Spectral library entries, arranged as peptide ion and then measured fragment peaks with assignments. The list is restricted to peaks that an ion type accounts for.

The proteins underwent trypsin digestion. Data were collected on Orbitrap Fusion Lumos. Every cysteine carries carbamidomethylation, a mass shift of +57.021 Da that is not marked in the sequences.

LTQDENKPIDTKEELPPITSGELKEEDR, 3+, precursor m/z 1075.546
<peaks>
- 175.119=4 [y1]
- 187.144=2 [a2]
- 215.139=1 [b2]
- 230.114=1 [int. TQ]
- 244.092=2 [int. QD]
- 290.146=2 [y2]
- 308.198=1 [int. LPP]
- 326.170=2 [b3-NH3]
- 345.140=2 [int. TQD]
- 419.190=2 [y3]
- 427.216=1 [int. PIDT]
- 458.229=2 [b4]
- 488.238=1 [y8^2+]
- 548.233=2 [y4]
- 555.314=2 [int. PIDTK]
- 582.285=1 [y10^2+]
- 587.266=1 [b5]
- 676.327=2 [y5]
- 701.309=2 [b6]
- 789.411=4 [y6]
- 812.396=4 [b14-H2O^2+]
- 821.393=1 [b14^2+]
- 829.411=1 [b7]
- 926.481=7 [b16^2+]
- 975.472=4 [y8]
- 1039.544=1 [b9]
- 1062.507=9 [y9]
- 1084.534=1 [y19-H2O^2+]
- 1146.531=1 [y10-NH3]
- 1154.563=2 [b10]
- 1163.555=16 [y10]
- 1276.637=6 [y11]
- 1355.671=2 [y12-H2O]
- 1373.689=43 [y12]
- 1452.729=6 [y13-H2O]
- 1470.746=100 [y13]
- 1494.734=3 [b13-H2O]
- 1583.832=4 [y14]
- 1641.798=3 [b14]
- 1712.872=4 [y15]
- 1726.891=1 [a15]
- 1754.888=3 [b15]
</peaks>
Confidence: 0.99